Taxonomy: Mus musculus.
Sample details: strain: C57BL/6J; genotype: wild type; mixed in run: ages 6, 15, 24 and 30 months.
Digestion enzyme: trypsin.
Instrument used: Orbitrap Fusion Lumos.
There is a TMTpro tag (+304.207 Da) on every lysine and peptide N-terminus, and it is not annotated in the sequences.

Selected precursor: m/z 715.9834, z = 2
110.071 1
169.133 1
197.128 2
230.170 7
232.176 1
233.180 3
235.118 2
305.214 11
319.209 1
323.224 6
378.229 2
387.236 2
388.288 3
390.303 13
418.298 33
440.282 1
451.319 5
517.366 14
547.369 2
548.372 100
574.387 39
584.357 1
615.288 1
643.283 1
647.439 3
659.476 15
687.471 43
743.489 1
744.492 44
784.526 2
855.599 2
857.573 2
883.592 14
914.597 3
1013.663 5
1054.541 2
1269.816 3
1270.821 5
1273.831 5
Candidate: IVGIPVPK, very strong
Elemental formula: C56[13C]14H121N11[15N]4O15; Calculated mass: 1429.9518 Da; Error: +0.3 ppm; Order taken from the database: none
Assigned peaks:
y(2) 548.372
y(4) 744.492
b(4) 687.471
b(3) 574.387
b(1) 418.298
a(4) 659.476
b(6) 883.592
b(2) 517.366
a(1) 390.303
intact tag 305.214
y(1) 451.319
y(7) 1013.663
y(6) 914.597
y(3) 647.439
a(6) 855.599
y(5) 857.573
b(5) 784.526
int PV 197.128
int PV-CO 169.133